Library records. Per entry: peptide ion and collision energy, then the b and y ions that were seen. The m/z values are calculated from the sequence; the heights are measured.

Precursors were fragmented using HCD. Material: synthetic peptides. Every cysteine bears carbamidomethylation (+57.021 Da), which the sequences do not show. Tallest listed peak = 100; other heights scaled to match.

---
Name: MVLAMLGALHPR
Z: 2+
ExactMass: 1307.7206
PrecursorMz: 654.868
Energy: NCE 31
mz: [175.119,231.116,272.172,325.690,344.200,382.232,409.231,415.237,447.753,483.271,522.315,539.813,546.278,589.347,593.352,650.373,659.362,763.457,787.420,894.498,900.505,965.535,1037.563,1078.619,1177.687]
rel_int: [6.00,52.98,30.00,1.00,30.00,4.00,18.01,27.00,9.00,7.00,12.00,18.99,12.00,5.00,17.00,100.00,3.00,64.99,5.00,60.01,1.00,58.01,5.00,46.00,1.00]
ion: ["y1","b2","y2","y6²⁺","b3","y7²⁺","y3","b4","y8²⁺","y9²⁺","y4","y10²⁺","b5","y11²⁺","y5","y6","b6","y7","b8","y8","b9","y9","b10","y10","y11"]

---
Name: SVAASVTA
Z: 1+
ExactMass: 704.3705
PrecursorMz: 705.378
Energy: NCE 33
mz: [187.108,191.103,258.145,329.182,416.214,616.330]
rel_int: [62.01,37.99,100.00,35.01,18.01,5.00]
ion: ["b2","y2","b3","b4","b5","b7"]

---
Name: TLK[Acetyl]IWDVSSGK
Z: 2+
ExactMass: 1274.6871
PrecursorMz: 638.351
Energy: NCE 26
mz: [147.113,204.134,215.139,291.166,378.198,385.245,477.267,498.329,531.285,587.827,592.294,684.408,778.373,799.435,891.457,898.503,1061.563]
rel_int: [1.00,4.00,27.00,7.00,16.00,75.98,12.00,18.99,83.01,11.00,21.00,4.00,100.00,2.00,87.01,2.00,66.99]
ion: ["y1","y2","b2","y3","y4","b3","y5","b4","y9²⁺","y10²⁺","y6","b5","y7","b6","y8","b7","y9"]

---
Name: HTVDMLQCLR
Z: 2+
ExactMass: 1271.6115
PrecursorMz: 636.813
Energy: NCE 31
mz: [175.119,239.114,288.203,338.182,413.200,448.234,453.209,576.292,584.250,689.376,697.334,820.417,825.392,935.444,985.423,1034.512,1098.507,1135.560]
rel_int: [11.00,72.02,3.00,4.00,1.00,7.00,10.00,13.00,4.00,16.00,4.00,41.99,3.00,52.00,2.00,100.00,2.00,83.01]
ion: ["y1","b2","y2","b3","b7²⁺","y3","b4","y4","b5","y5","b6","y6","b7","y7","b8","y8","b9","y9"]

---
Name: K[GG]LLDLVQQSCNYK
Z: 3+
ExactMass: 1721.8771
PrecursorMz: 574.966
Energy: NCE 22
mz: [147.113,310.176,336.145,349.216,356.229,398.750,400.174,424.219,462.779,464.203,469.313,526.809,570.325,584.250,584.340,627.793,671.282,684.335,697.424,740.877,788.893,796.493,799.340,924.551,927.399]
rel_int: [4.00,3.00,4.00,4.00,4.00,20.00,6.00,4.00,20.00,36.01,4.00,9.00,5.00,13.00,7.00,1.00,47.00,2.00,100.00,2.00,2.00,64.01,58.01,8.00,40.99]
ion: ["y1","y2","y5²⁺","b5²⁺","b2","b6²⁺","y6²⁺","y3","b7²⁺","y7²⁺","b3","b8²⁺","b9²⁺","y4","b4","y10²⁺","y5","y11²⁺","b5","y12²⁺","b12²⁺","b6","y6","b7","y7"]

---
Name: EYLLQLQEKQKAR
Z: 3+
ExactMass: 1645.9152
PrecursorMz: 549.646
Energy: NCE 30
mz: [175.119,246.156,293.113,315.706,374.251,380.227,406.197,444.257,500.799,502.310,564.828,621.370,630.405,677.912,759.447,887.506,888.483,1000.590]
rel_int: [3.00,2.00,16.00,4.00,4.00,4.00,5.00,7.00,50.00,5.00,72.02,100.00,4.00,75.98,10.00,6.00,2.00,4.00]
ion: ["y1","y2","b2","y5²⁺","y3","y6²⁺","b3","y7²⁺","y8²⁺","y4","y9²⁺","y10²⁺","y5","y11²⁺","y6","y7","b7","y8"]

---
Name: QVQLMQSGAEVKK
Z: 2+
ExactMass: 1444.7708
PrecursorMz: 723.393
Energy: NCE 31
mz: [147.113,228.134,275.208,356.193,374.276,469.277,545.800,574.356,600.317,609.829,631.377,650.340,718.409,846.468,977.508,1090.593,1218.651]
rel_int: [30.00,45.00,25.00,39.99,15.00,15.00,5.00,10.00,10.00,10.00,20.00,20.00,60.01,54.98,100.00,70.02,60.01]
ion: ["y1","b2","y2","b3","y3","b4","y10²⁺","y5","b5","y11²⁺","y6","b12²⁺","y7","y8","y9","y10","y11"]